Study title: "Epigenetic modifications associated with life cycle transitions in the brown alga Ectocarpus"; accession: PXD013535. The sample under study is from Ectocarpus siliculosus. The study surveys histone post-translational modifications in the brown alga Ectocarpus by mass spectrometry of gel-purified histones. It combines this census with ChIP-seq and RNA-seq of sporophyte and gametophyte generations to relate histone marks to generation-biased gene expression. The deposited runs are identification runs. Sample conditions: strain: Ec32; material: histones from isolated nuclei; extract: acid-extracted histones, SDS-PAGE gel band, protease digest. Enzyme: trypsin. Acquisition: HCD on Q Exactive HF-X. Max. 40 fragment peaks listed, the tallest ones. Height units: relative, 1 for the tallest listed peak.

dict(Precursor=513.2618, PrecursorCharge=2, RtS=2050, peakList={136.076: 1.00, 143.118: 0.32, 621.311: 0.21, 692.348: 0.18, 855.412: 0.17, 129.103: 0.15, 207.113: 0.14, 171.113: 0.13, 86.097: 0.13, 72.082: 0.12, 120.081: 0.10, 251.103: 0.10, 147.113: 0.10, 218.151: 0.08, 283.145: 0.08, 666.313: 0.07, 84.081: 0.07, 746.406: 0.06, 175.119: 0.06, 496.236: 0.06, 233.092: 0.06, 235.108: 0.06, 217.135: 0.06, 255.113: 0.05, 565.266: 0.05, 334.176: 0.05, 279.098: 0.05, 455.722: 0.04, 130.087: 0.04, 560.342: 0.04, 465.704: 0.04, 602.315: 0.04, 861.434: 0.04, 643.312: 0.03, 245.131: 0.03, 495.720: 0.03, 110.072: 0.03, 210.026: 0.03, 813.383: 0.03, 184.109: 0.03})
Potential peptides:
  AVYAGQNFR (prob. 0.99)
PTMs: none | Molecular formula: C46H68N14O13 | Precursor mass error: +0.0 ppm | Explained intensity: 61% | Bonds covered: 4 of 8 | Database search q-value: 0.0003 | From protein: phosphopyruvate hydratase (Esi_0349_0004, D7FYQ9) | Residues: 441-449 | Species: Ectocarpus siliculosus
Explained peaks: y1 at 175.119 | y5 at 621.311 | y6 at 692.348 | y7 at 855.412 | b2 at 171.113 | b3 at 334.176 | a2 at 143.118 | int. YA-CO at 207.113 | int. YA at 235.108 | imm(V) at 72.082 | imm(F) at 120.081 | imm(Y) at 136.076